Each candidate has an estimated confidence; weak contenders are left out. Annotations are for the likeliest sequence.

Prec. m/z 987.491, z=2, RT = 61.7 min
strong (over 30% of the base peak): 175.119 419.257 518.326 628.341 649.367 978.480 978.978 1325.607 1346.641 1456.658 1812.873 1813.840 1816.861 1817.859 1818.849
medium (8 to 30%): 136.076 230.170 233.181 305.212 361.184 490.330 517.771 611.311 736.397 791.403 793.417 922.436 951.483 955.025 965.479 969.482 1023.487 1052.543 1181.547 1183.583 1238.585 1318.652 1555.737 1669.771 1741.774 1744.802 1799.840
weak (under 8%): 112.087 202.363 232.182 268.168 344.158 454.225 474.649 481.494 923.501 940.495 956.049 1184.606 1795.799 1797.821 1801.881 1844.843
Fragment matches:
Imm-R-NH3	112.09
Imm-Y	136.08
y1	175.12
internal-PGI	268.17
intact tag	305.21
y3-NH3	344.16
y3	361.18
b1	419.26
internal-PGIAD	454.23
a2	490.33
b2	518.33
y6-NH3	611.31
y6	628.34
b3	649.37
b4	736.40
y7	791.40
b5	793.42
y8	922.44
a7	923.50
b7	951.48
prec-H2O(2+)	978.48
prec-NH3(2+)	978.98
y9	1023.49
b8	1052.54
y11	1181.55
b9	1183.58
y12	1238.59
a10	1318.65
y13	1325.61
b10	1346.64
y14	1456.66
y15	1555.74
b15	1799.84
Top hit: [+304.2071]-NVMSGGTTMYPGIADR (99%)
From protein: Actin, alpha skeletal muscle (ACTA1, P68133)
Location: 299-314
Protein's organism: Homo sapiens
Neutral mass: 1972.967 Da
Termini: one end was not made by the enzyme

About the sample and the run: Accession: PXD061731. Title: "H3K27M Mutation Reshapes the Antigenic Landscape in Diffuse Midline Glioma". The specimen is from Homo sapiens. Sample details: strain: BT245; material: cells; genotype: H3K27M mutant (parental); health: diffuse midline glioma, H3K27-altered; treatment: untreated; medium: tumour stem medium; extract: HLA class I immunoprecipitation (W6/32). The proteins underwent trypsin digestion. Run on Orbitrap Exploris 480, fragmented with HCD.